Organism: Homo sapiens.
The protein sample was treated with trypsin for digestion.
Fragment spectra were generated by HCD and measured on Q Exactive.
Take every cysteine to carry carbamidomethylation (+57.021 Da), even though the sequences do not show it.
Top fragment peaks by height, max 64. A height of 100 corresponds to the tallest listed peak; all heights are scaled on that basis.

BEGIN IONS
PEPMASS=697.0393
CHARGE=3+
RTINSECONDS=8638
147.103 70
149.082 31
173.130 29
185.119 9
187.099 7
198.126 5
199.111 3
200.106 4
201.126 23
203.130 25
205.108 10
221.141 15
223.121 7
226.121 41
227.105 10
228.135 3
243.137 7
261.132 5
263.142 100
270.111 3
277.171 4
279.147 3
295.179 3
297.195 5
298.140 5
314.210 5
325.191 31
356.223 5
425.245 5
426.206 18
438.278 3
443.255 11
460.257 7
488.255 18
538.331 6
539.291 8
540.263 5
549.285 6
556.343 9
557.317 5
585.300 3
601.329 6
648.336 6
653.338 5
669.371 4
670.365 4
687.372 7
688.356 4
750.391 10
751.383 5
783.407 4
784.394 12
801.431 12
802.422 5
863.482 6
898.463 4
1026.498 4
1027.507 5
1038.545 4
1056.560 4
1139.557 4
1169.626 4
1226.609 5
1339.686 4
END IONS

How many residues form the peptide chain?
Peptide length = 18 residues.

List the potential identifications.
TVLELMNPEAQLPQVYPF, 99%

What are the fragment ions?
y2	263.142
y3	426.206
y5	653.338
y6	750.391
y7	863.482
b2	201.126
b3	314.210
b4	443.255
b5	556.343
b6	687.372
b7	801.431
b8	898.463
b9	1027.507
b11	1226.609
b12	1339.686
b4-H2O	425.245
b5-H2O	538.331
b6-H2O	669.371
b7-H2O	783.407
b7-NH3	784.394
a2	173.130
int. PQ-CO	198.126
int. PE-CO	199.111
int. AQ	200.106
int. PQ	226.121
int. PE	227.105
int. QV	228.135
int. LE	243.137
int. PQV	325.191
int. LEL	356.223
int. LPQV	438.278
int. PQVY	488.255
int. PEAQL	539.291